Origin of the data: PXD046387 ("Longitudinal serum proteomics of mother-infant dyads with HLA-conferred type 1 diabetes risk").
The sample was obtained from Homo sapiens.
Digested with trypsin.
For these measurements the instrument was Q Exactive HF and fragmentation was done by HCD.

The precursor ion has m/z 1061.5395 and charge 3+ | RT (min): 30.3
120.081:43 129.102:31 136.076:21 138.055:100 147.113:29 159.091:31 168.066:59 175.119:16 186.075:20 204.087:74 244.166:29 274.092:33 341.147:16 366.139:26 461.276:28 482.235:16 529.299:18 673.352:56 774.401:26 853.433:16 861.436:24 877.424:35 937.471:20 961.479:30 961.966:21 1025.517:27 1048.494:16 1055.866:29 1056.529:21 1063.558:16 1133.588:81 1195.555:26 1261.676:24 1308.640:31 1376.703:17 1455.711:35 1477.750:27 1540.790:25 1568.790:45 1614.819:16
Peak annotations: 147.113 y1; 461.276 y4; 673.352 y6; 774.401 y7; 937.471 y8; 1133.588 y10; 1261.676 y11; 1376.703 y12; 1477.750 y13; 1614.819 y14; 877.424 b7; 1048.494 b9; 1195.555 b10; 1308.640 b11; 1455.711 b12; 1568.790 b13; 853.433 b14(2+); 961.479 b16(2+); 1025.517 b17(2+); 129.102 y1-18; 1540.790 a13; 1055.866 p-17(3+); 341.147 internal PDQ; 482.235 internal HTDK; 120.081 imm. F; 136.076 imm. Y
Leading candidate: RMPITYDNGFLFIHTDKPVYTPDQSVK
Match confidence: 99%
Theoretical neutral mass: 3181.5907 Da
Mass error: +1.9 ppm
Explained intensity: 61%
Protein match: Complement C5 (C5, P01031)
Protein positions: 116-142
Taxon: Homo sapiens
Order not fixed by the main ion series: R1-D7, N8-G9, P18-V19, P22-D23, Q24-V26